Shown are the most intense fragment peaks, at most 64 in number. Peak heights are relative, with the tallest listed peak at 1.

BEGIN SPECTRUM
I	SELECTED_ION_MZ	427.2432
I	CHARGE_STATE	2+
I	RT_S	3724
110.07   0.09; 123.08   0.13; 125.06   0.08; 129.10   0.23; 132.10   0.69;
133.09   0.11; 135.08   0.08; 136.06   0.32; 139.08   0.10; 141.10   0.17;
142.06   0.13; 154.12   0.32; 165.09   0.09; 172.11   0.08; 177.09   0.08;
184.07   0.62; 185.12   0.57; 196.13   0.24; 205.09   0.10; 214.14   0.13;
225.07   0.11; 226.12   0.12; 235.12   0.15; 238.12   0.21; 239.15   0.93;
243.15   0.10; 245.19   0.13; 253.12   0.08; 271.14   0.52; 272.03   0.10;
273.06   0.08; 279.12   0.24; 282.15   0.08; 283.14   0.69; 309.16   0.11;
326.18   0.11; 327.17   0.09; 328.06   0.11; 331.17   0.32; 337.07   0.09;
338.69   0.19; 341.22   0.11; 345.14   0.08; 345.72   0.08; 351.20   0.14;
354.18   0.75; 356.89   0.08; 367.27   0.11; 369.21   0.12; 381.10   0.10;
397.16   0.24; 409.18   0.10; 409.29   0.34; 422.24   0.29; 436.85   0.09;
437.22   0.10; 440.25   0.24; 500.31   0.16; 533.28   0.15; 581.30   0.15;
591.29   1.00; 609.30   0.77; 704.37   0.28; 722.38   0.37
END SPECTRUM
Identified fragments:
132.10	y_1
141.10	a_2
226.12	b_3
245.19	y_2
283.14	PGQ internal
326.18	a_4
354.18	b_4
369.21	PGTI internal
437.22	PGQPG internal
500.31	y_5
581.30	a_7
591.29	b_7-H2O
609.30	b_7
704.37	b_8-H2O
722.38	b_8
Ranking:
- APGQPGTIL | probable
PTMs: none | Formula: C38H64N10O12 | Monoisotopic mass: 852.4705 Da | Bond coverage: 4 of 8 | Source protein: Host cell factor 1 (HCFC1, P51610) | Stretches of unproven order: A1-G3, P5-T7

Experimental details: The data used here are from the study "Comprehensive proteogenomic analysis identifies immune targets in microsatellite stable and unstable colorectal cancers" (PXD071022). The sample is from Homo sapiens. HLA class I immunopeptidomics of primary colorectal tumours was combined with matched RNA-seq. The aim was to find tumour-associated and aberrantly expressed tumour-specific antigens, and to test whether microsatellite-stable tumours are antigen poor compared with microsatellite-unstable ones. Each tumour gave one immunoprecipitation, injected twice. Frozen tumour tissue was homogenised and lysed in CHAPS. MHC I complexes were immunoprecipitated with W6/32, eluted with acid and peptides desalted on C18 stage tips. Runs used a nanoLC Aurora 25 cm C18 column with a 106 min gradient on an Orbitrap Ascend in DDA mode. The sample: material: primary tumor tissue (colon); clinical group: gastrointestinal stromal tumor; extract: HLA class I peptides (W6/32 immunoprecipitation). Undigested sample; no protease applied. Instrument used: Orbitrap Ascend.